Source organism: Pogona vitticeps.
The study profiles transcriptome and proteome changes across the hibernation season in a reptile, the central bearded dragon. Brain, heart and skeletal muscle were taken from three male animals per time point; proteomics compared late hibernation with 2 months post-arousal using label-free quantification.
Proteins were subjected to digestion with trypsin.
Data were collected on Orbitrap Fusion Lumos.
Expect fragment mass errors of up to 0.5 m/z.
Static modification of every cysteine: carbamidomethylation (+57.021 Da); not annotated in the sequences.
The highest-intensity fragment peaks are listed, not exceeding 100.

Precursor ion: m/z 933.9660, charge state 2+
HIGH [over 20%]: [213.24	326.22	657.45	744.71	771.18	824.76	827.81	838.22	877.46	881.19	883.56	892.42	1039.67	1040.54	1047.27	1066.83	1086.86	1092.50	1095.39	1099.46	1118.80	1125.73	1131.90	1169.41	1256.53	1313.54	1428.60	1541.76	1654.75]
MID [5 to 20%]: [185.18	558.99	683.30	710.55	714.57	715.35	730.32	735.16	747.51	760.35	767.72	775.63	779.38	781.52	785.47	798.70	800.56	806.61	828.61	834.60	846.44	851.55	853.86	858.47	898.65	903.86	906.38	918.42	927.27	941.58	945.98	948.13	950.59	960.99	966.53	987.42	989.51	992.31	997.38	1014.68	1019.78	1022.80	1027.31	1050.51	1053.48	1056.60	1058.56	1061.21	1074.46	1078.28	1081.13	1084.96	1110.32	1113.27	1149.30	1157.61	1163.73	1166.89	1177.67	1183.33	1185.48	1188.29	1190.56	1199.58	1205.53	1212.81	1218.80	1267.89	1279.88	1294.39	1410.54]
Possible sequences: {"VILLDGSEYGCEVEKR": "99%"}
Modified residues: only the fixed ones
Molecular formula: C80H131N21O28S
Calculated monoisotopic mass: 1865.9193 Da
Error: -1.0 ppm
Matched intensity: 30%
Bonds covered: 8 of 15
Organism: Pogona vitticeps
Observed mass: 1865.917 Da
Annotation:
| m/z | ion |
|---|---|
| 877.46 | y7 |
| 1040.54 | y8 |
| 1169.41 | y9 |
| 1256.53 | y10 |
| 1313.54 | y11 |
| 657.45 | y11^2 |
| 1428.60 | y12 |
| 1541.76 | y13 |
| 771.18 | y13^2 |
| 1654.75 | y14 |
| 827.81 | y14^2 |
| 213.24 | b2 |
| 326.22 | b3 |
| 1410.54 | y12-18 |
| 185.18 | a2 |